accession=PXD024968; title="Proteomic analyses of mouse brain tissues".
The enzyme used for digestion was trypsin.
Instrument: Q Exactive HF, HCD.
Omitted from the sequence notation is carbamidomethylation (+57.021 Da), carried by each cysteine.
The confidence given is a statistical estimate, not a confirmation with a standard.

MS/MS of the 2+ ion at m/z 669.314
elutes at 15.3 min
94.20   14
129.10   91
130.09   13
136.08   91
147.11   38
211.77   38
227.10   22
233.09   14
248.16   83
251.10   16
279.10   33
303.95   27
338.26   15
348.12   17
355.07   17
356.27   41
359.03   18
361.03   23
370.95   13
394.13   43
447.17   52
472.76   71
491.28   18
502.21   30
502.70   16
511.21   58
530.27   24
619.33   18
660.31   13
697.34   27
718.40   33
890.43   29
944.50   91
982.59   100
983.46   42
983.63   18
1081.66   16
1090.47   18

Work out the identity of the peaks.
y1 +K (147.11) | y2 +T (248.16) | y4 +KD (491.28) | y5 +Q (619.33) | y6 +V (718.40) | y8 +PE (944.50) | y8++ (472.76) | y9++ +D (530.27) | b2 +YD (279.10) | b3 +D (394.13) | b9 (1090.47) | y1-H2O (129.10) | y1-NH3 (130.09) | a2 (251.10) | p-H2O++ (660.31) | int(PE) (227.10) | imm Y (136.08)

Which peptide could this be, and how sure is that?
YDDPEVQKDTK
Reliability: 99%

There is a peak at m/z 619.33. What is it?
That peak, m/z 619.33, is y5: the last 5 residues (QKDTK), charge 1+.

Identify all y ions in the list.
y1, y2, y4, y5, y6, y8 and y9.